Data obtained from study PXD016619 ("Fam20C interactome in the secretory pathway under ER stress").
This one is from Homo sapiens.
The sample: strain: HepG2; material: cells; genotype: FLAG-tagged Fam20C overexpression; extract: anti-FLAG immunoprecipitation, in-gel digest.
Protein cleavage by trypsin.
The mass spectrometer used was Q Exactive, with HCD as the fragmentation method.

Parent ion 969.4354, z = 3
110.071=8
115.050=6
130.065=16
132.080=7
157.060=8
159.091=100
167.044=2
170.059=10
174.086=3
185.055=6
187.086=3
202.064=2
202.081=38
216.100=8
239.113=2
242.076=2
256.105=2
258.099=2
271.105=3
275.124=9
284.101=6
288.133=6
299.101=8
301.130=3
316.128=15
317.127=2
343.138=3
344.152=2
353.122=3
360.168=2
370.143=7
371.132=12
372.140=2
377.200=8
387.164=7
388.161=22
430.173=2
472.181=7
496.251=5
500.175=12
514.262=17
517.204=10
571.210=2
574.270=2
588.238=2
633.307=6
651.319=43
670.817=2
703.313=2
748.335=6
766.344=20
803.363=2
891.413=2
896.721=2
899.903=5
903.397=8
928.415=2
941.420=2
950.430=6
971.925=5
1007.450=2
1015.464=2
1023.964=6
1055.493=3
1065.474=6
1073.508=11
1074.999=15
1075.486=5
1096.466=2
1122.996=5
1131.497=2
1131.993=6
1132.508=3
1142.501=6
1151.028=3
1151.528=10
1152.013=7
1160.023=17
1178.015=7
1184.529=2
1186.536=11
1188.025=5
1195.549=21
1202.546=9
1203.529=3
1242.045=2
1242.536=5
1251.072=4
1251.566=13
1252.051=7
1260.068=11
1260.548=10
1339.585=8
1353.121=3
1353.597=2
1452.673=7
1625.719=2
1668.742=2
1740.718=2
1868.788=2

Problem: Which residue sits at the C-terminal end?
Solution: Lysine [K].

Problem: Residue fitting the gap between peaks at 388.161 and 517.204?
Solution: Subtraction gives 129.043, which matches the residue mass of glutamate (E) (129.043).

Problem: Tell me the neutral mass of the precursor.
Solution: M = (m/z − 1.00728) × 3 = 2905.284 Da.

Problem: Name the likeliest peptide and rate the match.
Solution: SNWEAGNTFTC(cam)SVLHEGLHN(deam)HHTEK (confident, 99%)

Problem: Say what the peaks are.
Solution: 110.071 imm H; 159.091 imm W; 174.086 a2; 185.055 b2-NH3; 202.081 b2; 239.113 HT internal; 275.124 HH internal; 288.133 WE-CO internal; 301.130 NW internal; 316.128 WE internal; 360.168 a3; 370.143 b3-H2O; 371.132 b3-NH3; 377.200 y3; 387.164 WEA internal; 388.161 b3; 430.173 NWE internal; 496.251 y4-H2O; 500.175 b4-NH3; 514.262 y4; 517.204 b4; 571.210 b5-NH3; 588.238 b5; 633.307 y5-H2O; 651.319 y5; 748.335 y6-H2O; 766.344 y6; 891.413 y15-NH3++; 899.903 y15++; 903.397 y7; 941.420 y16-H2O++; 950.430 y16++; 1015.464 y17-NH3++; 1023.964 y17++; 1055.493 y9-H2O; 1065.474 y18-H2O++; 1073.508 y9; 1122.996 y19-NH3++; 1131.497 y19++; 1131.993 y19++ isotope; 1151.028 y20-H2O++; 1151.528 y20-NH3++; 1160.023 y20++; 1184.529 y10-H2O; 1186.536 y21-H2O++; 1188.025 b21-H2O++; 1195.549 y21++; 1202.546 y10; 1251.072 y22-H2O++; 1251.566 y22-NH3++; 1260.068 y22++; 1339.585 y11; 1353.121 y23++; 1452.673 y12

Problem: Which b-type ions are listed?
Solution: b2, b3, b4 and b5.

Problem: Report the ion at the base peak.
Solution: m/z 159.091 is imm W: the immonium ion of tryptophan.